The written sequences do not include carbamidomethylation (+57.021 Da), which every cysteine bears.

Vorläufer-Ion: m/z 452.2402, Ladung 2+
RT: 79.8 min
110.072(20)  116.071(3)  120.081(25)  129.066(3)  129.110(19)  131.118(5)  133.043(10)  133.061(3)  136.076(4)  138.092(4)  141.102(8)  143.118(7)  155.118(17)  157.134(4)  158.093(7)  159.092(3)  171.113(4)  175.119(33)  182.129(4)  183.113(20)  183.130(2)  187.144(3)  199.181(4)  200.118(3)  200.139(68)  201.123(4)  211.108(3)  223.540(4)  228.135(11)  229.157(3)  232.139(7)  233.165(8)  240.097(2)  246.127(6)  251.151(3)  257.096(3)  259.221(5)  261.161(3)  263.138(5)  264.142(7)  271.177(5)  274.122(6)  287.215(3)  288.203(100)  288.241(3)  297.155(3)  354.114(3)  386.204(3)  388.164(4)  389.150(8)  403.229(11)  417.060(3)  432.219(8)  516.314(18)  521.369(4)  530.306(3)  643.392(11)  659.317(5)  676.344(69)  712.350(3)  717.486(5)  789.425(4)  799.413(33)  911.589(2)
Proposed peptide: NLCLDLR (near certain)
Modifications: only the fixed ones
Molecular formula: C37H66N12O12S
Precursor mass error: +1.6 ppm
Protein: Neuronal membrane glycoprotein M6-a (GPM6A, P51674)
Location: 172-178
Observed mass: 902.466 Da
Residues the ladder does not order: none
Peak labels:
mz,ion
288.203,y2
676.344,y5
200.139,a2
175.119,y1
516.314,y4
228.135,b2
403.229,y3
133.043,imm C(cam)
389.150,internal-CLD
158.093,y1-NH3
246.127,internal-LC-CO
274.122,internal-LC
271.177,y2-NH3
659.317,y5-NH3
789.425,y6
388.164,b3
386.204,y3-NH3
211.108,b2-NH3

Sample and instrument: Sampled organism(s): Homo sapiens. Postmortem brain regions affected in the limbic stage of Alzheimer's disease (Braak III-IV) were compared with control brains by global proteomics, acetylation stoichiometry and phosphoproteomics. The regions are total hippocampus, CA1, entorhinal cortex and perirhinal cortex. Only 7 runs are deposited here, all from Alzheimer's disease tissue, mostly phosphoproteome runs. Recorded for this sample: material: brain tissue, entorhinal cortex; clinical group: Alzheimer's disease (Braak stage III-IV); extract: NAS-d3 chemical acetylation, unenriched peptides (global proteome and acetylome). Protein digestion was performed with trypsin. Instrument used: Q Exactive HF. Fragmentation used: HCD.